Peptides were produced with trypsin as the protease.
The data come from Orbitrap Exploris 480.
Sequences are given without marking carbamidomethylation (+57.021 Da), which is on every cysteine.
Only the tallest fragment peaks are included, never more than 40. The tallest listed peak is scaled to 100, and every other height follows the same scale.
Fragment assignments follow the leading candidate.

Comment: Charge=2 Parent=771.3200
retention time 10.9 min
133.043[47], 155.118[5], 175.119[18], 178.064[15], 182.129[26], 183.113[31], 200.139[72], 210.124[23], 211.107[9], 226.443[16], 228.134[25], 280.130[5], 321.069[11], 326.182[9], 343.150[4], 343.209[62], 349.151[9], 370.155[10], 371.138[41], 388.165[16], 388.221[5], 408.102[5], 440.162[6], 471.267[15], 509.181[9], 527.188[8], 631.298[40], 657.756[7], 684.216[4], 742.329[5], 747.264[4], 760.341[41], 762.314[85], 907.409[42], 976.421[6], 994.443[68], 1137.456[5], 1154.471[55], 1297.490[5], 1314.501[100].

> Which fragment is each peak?
y1 = 175.119 | y3 = 343.209 | y4 = 471.267 | y5 = 631.298 | y6 = 760.341 | y7 = 907.409 | y8 = 994.443 | y9 = 1154.471 | y10 = 1314.501 | y10++ = 657.756 | b2 = 228.134 | b3 = 388.165 | y3-NH3 = 326.182 | y6-H2O = 742.329 | b2-H2O = 210.124 | b2-NH3 = 211.107 | b3-H2O = 370.155 | b3-NH3 = 371.138 | a2 = 200.139 | parent-H2O++ = 762.314 | int CC = 321.069 | int CCS = 408.102 | imm. C(cam) = 133.043

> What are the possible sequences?
QVCCSFECQPAR (0.99)